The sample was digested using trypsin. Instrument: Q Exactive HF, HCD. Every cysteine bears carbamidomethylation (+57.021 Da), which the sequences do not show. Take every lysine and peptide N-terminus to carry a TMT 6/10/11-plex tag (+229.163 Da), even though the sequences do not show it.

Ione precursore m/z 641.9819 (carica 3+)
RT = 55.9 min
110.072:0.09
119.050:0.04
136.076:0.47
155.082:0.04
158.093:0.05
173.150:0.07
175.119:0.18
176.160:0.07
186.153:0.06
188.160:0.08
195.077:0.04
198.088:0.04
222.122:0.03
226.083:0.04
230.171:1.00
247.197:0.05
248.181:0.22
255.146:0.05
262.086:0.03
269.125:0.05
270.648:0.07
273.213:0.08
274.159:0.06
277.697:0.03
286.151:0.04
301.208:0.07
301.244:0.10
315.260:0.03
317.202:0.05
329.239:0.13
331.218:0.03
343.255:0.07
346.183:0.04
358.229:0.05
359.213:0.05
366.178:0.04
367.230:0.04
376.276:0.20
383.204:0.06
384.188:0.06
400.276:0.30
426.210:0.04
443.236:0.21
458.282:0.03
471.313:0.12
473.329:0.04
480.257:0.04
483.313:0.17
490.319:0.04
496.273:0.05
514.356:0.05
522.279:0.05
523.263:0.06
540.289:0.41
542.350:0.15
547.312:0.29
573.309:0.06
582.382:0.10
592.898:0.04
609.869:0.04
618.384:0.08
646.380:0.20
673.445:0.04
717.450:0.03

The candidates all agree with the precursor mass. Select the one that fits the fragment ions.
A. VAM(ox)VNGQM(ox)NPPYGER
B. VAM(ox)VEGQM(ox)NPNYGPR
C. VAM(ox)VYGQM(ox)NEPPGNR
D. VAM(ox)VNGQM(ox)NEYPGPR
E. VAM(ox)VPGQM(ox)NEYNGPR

VAM(ox)VYGQM(ox)NEPPGNR, option C.

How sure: very high
Identified fragments:
136.076 imm Y
158.093 y(1)-NH3+
175.119 y(1)+
222.122 y(4)++
230.171 intact tag
269.125 internal PGN
270.648 y(5)++
301.244 a(1)+
329.239 b(1)+
346.183 y(3)+
366.178 internal PPGN
400.276 b(2)+
426.210 y(4)-NH3+
443.236 y(4)+
483.313 b(3)-CH4SO+
523.263 y(5)-NH3+
540.289 y(5)+
547.312 b(3)+
582.382 b(4)-CH4SO+
618.384 a(4)+
646.380 b(4)+